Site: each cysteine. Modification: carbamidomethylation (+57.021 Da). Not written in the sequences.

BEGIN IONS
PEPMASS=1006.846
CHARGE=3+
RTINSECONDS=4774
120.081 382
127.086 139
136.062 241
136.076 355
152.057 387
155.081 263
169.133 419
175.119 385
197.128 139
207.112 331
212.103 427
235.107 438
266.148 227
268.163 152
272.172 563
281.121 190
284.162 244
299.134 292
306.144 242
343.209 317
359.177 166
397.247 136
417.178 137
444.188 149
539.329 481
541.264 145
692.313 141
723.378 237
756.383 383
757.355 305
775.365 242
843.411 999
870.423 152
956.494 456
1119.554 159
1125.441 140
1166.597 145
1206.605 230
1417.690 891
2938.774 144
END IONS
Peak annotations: 175.119 y1 | 272.172 y2 | 343.209 y3 | 539.329 y5 | 756.383 y7 | 843.411 y8 | 956.494 y9 | 1119.554 y10 | 1206.605 y11 | 1417.690 y13 | 235.107 b2 | 306.144 b3 | 692.313 b7 | 359.177 b4-H2O | 775.365 b8-H2O | 207.112 a2 | 127.086 int GP-CO | 155.081 int GP | 169.133 int PV-CO | 197.128 int PV | 212.103 int PN | 266.148 int PVS-H2O | 268.163 int PVA | 281.121 int PNS-H2O | 284.162 int PVS | 299.134 int PNS | 397.247 int PVSL | 120.081 F immonium | 136.076 Y immonium
Possible identities:
1) SFAASDLTILEGPVSLPNSYLSGCPVAPR (prob. 0.90)
Modifications: only the fixed ones
Chemical formula: C134H212N34O43S
Monoisotopic mass: 3017.5168 Da
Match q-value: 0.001
Protein: Uncharacterized protein (PROFUN_12677, A0A2P6N725)
Measured neutral mass: 3017.516 Da
Cleavage: one end was not made by the enzyme
Residues the ladder does not order: S1-F2, A4-L7, T8-L16, P17-N18, G23-C24, P25-V26

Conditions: The sample was digested using trypsin. Which instrument? Q Exactive HF.